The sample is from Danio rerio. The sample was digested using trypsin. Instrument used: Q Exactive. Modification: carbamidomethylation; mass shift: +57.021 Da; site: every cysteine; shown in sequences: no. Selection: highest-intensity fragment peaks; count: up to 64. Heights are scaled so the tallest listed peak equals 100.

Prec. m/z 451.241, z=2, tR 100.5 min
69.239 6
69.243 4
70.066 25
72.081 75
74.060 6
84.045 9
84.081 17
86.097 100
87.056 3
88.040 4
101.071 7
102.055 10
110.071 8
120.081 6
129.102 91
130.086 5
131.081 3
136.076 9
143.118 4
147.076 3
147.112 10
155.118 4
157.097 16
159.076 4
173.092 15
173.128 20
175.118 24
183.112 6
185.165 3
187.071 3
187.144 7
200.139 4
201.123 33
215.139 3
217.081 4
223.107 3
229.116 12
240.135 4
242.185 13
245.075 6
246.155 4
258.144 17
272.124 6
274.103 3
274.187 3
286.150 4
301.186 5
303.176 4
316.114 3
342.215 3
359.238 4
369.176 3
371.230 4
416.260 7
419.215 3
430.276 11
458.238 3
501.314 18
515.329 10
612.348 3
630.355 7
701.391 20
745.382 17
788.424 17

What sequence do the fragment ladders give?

With a charge of 2+, the precursor at m/z 451.241 amounts to 900.467 Da as a neutral molecule.

The y ladder begins at 19.018 (water plus a proton) and is read from the C-terminus:
y1 175.118: +156.100 = R
y2 246.155: +71.037 = A
y3 359.238: +113.083 = L/I
y4 430.276: +71.038 = A
y5 501.314: +71.038 = A
y6 630.355: +129.041 = E
y7 745.382: +115.027 = D
From the final y ion to the full peptide (MH+): 156.09 = a gap that may be R, or G + V (this step gives no order)

b ladder from the N-terminus, baseline proton = 1.007:
b ion 157.097: +156.090 = a gap that may be R, or G + V (this step gives no order)
b ion 272.124: +115.027 = D

Reading, N- to C-terminus: [156.090]DEAALAR (unresolved stretches are given as masses). Leu and Ile weigh the same, so both are written L.

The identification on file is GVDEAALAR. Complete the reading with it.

156.090 Da is GV, whose residues add up to 156.090.
Total: 900.466 Da calculated, 900.467 Da from the precursor.

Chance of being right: 0.99
Fragment annotation: {"immonium L/I": 86.097, "a2": 129.102, "immonium V": 72.081, "y1": 175.118, "y5": 501.314, "y7": 745.382, "b2": 157.097, "y4": 430.276, "immonium E": 102.055, "immonium E-H2O": 84.045, "y6": 630.355, "int. DE": 245.075, "b3": 272.124, "int. DE-CO": 217.081, "y3": 359.238, "immonium D": 88.040, "y2": 246.155, "y6-H2O": 612.348, "y3-NH3": 342.215, "int. DEA": 316.114}